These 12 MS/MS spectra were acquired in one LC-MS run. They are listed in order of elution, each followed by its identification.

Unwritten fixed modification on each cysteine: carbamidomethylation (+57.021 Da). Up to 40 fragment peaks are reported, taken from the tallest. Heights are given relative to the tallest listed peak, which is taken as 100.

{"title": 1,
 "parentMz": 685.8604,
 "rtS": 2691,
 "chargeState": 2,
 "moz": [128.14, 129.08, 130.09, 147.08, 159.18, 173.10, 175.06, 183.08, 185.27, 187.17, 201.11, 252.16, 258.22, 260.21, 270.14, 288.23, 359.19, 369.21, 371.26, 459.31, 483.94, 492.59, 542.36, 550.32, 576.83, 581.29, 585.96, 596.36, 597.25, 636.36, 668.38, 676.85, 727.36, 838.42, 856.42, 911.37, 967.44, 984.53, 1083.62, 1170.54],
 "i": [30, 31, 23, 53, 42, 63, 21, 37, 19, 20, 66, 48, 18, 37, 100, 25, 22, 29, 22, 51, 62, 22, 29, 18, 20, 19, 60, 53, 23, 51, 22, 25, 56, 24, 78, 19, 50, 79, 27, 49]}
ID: VTSVQEMHAQIK, 0.99
PTMs: none; Backbone bonds with an ion: 9 of 11; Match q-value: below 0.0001
Peak labels:
129.08 y1-18
147.08 y1
173.10 a2
183.08 b2-18
201.11 b2
260.21 y2 or a3
270.14 b3-18
288.23 b3
359.19 a4
369.21 b4-18
371.26 y3-17
459.31 y4
492.59 y8(2+) or b9(2+)
542.36 y9(2+)
576.83 y10-18(2+)
585.96 y10(2+)
596.36 y5
597.25 y5+i
636.36 y11(2+)
676.85 prec-18(2+)
727.36 y6
838.42 y7-18
856.42 y7
984.53 y8
1083.62 y9
1170.54 y10

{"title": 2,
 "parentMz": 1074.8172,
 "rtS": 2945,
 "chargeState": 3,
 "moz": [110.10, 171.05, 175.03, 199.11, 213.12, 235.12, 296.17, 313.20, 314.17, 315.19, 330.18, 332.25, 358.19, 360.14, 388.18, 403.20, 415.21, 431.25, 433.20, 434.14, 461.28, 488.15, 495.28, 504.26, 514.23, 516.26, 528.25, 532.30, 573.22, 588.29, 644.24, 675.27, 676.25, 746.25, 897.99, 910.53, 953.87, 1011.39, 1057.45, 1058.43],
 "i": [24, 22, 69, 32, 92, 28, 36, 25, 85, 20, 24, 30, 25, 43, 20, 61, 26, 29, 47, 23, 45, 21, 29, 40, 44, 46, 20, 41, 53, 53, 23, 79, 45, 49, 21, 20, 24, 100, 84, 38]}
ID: TPDFAPSQTAEGDLHYGHGEAGTHAPGMSQR, 0.90
PTMs: none; Backbone bonds with an ion: 8 of 30; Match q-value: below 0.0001
Peak labels:
110.10 Imm-H
171.05 a2
175.03 y1
199.11 b2
296.17 b3-18
314.17 b3
461.28 b4
514.23 b5-18
532.30 b5
675.27 y6
676.25 y6+i
746.25 y7
897.99 y26(3+)
953.87 y18(2+) or b18-18(2+)
1011.39 y19(2+)

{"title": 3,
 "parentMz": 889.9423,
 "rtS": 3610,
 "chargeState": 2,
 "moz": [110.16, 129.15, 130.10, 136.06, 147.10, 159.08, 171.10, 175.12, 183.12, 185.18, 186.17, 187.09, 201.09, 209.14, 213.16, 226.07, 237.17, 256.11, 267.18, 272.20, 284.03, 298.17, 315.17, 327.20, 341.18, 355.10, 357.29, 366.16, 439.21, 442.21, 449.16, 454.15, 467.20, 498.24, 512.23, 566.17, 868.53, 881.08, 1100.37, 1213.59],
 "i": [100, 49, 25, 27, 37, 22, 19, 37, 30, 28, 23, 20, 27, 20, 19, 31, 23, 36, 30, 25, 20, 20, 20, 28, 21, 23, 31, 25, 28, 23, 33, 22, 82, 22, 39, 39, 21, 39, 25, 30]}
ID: (+42.01)-SAEHVLTMLNEHEVK, 0.99
PTMs: acetylation on the N-terminus; Backbone bonds with an ion: 7 of 14; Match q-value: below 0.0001
Peak labels:
110.16 Imm-H
129.15 y1-18
147.10 y1
183.12 b2-18
201.09 b2
439.21 a4
449.16 b4-18
467.20 b4
512.23 y4
566.17 b5
868.53 y7
881.08 prec-18(2+)
1100.37 y9
1213.59 y10

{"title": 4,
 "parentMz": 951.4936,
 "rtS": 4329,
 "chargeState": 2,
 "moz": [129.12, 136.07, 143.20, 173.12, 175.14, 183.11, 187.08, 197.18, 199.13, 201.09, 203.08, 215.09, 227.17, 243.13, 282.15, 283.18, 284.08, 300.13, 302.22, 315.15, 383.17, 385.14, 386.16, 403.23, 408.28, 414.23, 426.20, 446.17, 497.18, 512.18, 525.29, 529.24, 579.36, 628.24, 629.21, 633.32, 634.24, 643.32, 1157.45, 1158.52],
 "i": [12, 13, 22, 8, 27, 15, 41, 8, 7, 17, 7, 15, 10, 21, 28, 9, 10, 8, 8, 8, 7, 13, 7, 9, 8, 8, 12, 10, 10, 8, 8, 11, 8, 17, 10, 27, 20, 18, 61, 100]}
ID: VTVMASGVPAGLGEPVFDR, 0.90
PTMs: none; Backbone bonds with an ion: 5 of 18; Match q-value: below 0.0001
Peak labels:
173.12 a2
175.14 y1
183.11 b2-18
201.09 b2
282.15 b3-18
300.13 b3
403.23 a4
414.23 b4-17
579.36 y11(2+)
628.24 b7-18
633.32 y5
1157.45 y11

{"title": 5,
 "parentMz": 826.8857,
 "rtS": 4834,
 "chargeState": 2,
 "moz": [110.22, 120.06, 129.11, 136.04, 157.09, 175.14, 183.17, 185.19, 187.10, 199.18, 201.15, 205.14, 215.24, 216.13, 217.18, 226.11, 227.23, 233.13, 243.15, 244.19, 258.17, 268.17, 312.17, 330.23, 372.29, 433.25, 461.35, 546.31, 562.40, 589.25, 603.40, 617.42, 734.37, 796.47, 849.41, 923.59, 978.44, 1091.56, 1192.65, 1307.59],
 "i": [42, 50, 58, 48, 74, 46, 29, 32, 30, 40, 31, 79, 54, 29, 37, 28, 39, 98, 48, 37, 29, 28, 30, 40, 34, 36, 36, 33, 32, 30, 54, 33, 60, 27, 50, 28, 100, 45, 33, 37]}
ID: TMIDTIEDMGINSGR, 0.99
PTMs: none; Backbone bonds with an ion: 11 of 14; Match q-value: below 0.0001
Peak labels:
157.09 y1-18
175.14 y1
205.14 a2
233.13 b2
433.25 y4
461.35 b4
546.31 y5
562.40 b5
603.40 y6
734.37 y7
849.41 y8
978.44 y9
1091.56 y10
1192.65 y11
1307.59 y12

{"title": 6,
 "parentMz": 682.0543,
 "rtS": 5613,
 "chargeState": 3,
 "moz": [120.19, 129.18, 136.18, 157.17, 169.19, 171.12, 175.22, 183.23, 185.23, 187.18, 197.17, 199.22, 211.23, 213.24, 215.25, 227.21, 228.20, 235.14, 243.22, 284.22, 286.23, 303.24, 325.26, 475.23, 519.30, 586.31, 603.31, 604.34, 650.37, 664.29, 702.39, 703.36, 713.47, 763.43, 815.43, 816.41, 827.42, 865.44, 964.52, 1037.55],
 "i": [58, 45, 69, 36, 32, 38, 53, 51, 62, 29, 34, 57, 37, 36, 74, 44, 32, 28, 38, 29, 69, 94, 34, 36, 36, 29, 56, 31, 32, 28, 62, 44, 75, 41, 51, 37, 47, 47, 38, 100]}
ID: (+42.01)-TTPAPLTGLLPLNPEQLAR, 0.90
PTMs: acetylation on the N-terminus; Backbone bonds with an ion: 4 of 18; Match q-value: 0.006
Peak labels:
157.17 y1-18
175.22 y1
235.14 y4-18(2+)
519.30 y9(2+)
713.47 y6
827.42 y7
1037.55 y9

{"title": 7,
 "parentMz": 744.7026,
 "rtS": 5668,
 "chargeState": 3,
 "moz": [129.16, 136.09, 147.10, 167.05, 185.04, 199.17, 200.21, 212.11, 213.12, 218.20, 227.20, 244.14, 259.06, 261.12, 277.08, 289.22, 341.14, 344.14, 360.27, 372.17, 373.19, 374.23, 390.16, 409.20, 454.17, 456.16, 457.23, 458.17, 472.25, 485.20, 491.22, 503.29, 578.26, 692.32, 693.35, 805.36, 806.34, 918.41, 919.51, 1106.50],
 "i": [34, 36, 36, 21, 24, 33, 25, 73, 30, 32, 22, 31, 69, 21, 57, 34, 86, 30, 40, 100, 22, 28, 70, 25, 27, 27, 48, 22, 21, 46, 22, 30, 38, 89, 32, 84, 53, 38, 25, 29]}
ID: EM(+15.99)LIADGIDPNELLNSMAAAK, 0.99
PTMs: oxidation on M2; Backbone bonds with an ion: 12 of 20; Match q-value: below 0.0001
Peak labels:
129.16 y1-18
147.10 y1
218.20 y2
259.06 b2-18
277.08 b2
289.22 y3
360.27 y4
372.17 b3-18
373.19 b3-18+i
390.16 b3
485.20 b4-18
491.22 y5
503.29 b4
578.26 y6
692.32 y7
693.35 y7+i
805.36 y8
806.34 y8+i
918.41 y9
919.51 y9+i

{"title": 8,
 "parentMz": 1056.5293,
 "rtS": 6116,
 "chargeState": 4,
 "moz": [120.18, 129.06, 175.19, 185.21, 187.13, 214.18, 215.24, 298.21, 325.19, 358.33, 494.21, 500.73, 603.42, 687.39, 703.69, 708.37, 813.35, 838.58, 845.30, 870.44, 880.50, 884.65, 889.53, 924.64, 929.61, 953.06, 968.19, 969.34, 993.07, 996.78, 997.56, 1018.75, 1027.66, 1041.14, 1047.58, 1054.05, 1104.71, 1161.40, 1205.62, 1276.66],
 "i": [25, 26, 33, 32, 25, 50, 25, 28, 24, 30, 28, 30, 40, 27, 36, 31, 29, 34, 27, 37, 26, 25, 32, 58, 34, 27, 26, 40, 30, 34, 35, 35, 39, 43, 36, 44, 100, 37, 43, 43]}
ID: FM(+15.99)AQM(+15.99)LTHISGDKPVTILTATSGDTGAAVAHAFYGLENVR, 0.90
PTMs: oxidation on M2 and oxidation on M5; Backbone bonds with an ion: 14 of 39; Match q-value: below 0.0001
Peak labels:
120.18 Imm-F
175.19 y1
494.21 b4
603.42 y10(2+)
687.39 y6
838.58 y16(2+)
845.30 b15(2+)
924.64 y18(2+)
968.19 y19(2+)
997.56 y8
1018.75 y20(2+)
1054.05 y21(2+)
1104.71 y22(2+)
1161.40 y23(2+)
1205.62 y10
1276.66 y11

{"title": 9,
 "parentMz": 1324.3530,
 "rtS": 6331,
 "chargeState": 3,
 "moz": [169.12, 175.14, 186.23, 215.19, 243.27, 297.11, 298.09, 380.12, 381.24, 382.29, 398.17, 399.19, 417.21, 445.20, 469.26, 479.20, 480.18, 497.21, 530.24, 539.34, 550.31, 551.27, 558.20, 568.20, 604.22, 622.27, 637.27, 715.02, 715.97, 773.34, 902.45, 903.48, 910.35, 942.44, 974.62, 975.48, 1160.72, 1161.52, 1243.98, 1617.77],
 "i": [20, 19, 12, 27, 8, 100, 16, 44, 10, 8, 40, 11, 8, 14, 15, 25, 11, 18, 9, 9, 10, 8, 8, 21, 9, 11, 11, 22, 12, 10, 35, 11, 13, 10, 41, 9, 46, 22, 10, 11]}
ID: EIPAQTVASASGLILSIPCDEFKDSARPDETISLALR, 0.90
PTMs: only the fixed ones; Backbone bonds with an ion: 8 of 36; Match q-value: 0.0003
Peak labels:
175.14 y1
215.19 a2
243.27 b2
539.34 b5
622.27 b6-18
715.02 y13(2+)
773.34 y7
902.45 y8
903.48 y8+i
910.35 y16(2+) or y24-18(3+)
974.62 y17(2+)
1160.72 y20(2+)
1243.98 y35(3+)

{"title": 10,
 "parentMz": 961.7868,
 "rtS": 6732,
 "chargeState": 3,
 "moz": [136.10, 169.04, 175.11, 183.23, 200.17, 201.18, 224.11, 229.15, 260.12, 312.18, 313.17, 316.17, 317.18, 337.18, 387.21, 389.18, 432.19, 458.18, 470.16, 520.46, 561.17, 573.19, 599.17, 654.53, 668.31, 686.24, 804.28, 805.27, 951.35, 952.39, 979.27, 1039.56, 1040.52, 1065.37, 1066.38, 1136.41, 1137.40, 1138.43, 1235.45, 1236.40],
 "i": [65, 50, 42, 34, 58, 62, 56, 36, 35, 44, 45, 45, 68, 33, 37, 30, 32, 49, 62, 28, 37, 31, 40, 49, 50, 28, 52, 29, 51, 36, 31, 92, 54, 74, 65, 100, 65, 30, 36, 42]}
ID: EVPAFAADANGYLDTLVANFNEEDAAR, 0.90
PTMs: none; Backbone bonds with an ion: 11 of 26; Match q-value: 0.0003
Peak labels:
136.10 Imm-Y
175.11 y1
229.15 b2
317.18 y3
432.19 y4
561.17 y5
668.31 b7-18
686.24 b7
804.28 y7
805.27 y7+i
951.35 y8
952.39 y8+i
1065.37 y9
1136.41 y10
1137.40 y10+i
1235.45 y11

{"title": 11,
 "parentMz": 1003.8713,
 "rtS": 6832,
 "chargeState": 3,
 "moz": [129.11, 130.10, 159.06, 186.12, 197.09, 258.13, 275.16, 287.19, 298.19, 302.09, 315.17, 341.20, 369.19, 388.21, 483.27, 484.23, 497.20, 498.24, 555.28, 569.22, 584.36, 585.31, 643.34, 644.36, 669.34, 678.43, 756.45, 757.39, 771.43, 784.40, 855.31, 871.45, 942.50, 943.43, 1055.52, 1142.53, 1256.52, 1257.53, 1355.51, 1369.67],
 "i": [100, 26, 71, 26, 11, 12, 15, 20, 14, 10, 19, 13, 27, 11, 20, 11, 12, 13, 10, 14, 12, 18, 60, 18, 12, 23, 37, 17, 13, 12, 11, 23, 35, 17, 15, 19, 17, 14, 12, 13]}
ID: TGKPVTAEAENAADWVLNSLADLPSAIKK, 0.99
PTMs: none; Backbone bonds with an ion: 17 of 28; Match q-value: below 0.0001
Peak labels:
129.11 y1-18
258.13 y2-17
275.16 y2
287.19 b3
388.21 y3
483.27 b5
584.36 b6
585.31 b12(2+)
643.34 y6
644.36 y6+i
669.34 b14-18(2+)
678.43 b14(2+)
756.45 y7
757.39 y7+i
771.43 b15(2+)
784.40 b8
855.31 b9
871.45 y8
942.50 y9
943.43 y9+i
1055.52 y10
1142.53 y11
1355.51 b14
1369.67 y13

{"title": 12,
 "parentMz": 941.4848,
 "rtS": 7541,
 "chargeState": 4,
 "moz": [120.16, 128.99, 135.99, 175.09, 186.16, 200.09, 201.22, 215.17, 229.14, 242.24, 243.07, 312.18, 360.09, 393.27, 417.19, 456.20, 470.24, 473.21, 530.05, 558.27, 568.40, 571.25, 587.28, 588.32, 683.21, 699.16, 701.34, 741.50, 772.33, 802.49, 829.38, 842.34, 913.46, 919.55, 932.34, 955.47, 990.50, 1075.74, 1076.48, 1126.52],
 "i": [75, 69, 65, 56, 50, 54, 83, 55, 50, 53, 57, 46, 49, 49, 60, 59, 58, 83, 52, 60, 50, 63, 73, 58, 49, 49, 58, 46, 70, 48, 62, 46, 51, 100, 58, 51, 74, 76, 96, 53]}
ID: AKADSDIGALDLTLDIGNAAFSTVFSRPVTENPTQK, 0.90
PTMs: none; Backbone bonds with an ion: 6 of 35; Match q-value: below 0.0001
Peak labels:
120.16 Imm-F
200.09 b2
243.07 a3
456.20 b5-17 or y4-17
473.21 y4 or b5
587.28 y5
701.34 b7
829.38 b9
990.50 y18(2+)
1076.48 y20(2+)

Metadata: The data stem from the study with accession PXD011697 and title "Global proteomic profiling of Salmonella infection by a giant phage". The sample is from Salmonella phage SPN3US. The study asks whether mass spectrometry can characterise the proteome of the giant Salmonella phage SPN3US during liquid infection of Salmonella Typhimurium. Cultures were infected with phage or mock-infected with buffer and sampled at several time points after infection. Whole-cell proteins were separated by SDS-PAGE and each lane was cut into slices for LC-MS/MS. Conditions of this sample: material: cells; medium: M9CA medium with glucose. The digesting enzyme was trypsin. Spectra were acquired on Orbitrap Fusion Lumos. The fragment scans are low resolution (about ±0.5 m/z).